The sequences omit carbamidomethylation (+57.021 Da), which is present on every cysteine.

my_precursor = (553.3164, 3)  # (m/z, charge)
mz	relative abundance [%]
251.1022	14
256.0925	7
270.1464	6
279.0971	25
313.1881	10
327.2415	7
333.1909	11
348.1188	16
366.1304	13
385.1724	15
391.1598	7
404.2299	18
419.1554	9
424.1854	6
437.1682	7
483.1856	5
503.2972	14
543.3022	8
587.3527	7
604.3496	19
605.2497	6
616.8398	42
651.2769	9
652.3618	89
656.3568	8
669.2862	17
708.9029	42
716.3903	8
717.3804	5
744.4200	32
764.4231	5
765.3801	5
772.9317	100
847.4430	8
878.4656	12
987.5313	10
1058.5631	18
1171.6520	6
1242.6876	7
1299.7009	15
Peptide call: LGALAFNRVELLDAR
Estimated probability: 99%
Mods: none
Mass error: -2.3 ppm
Share of listed intensity explained: 51%
Bonds covered: 8 of 14
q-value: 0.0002
Protein's organism: Myxococcus xanthus
Neutral mass: 1656.927 Da
Order taken from the database: N7-V9, L11-R15
Annotation:
int(GALA) 313.1881
y9++ 543.3022
y5 587.3527
y10++ 616.8398
y11++ 652.3618
y12++ 708.9029
y6 716.3903
y13++ 744.4200
y14-NH3++ 764.4231
y14++ 772.9317

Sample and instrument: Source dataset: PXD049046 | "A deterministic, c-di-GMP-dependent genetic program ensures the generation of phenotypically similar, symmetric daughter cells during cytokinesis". Derived from Myxococcus xanthus. Sample conditions: material: cells; treatment: biotin 100 µM and cephalexin 35 µg/ml; time: 4 h; medium: 1% CTT liquid medium; extract: streptavidin enrichment of biotinylated proteins, on-bead tryptic digest. Digestion enzyme: trypsin. Spectra were acquired by HCD fragmentation; the instrument was Orbitrap Exploris 480.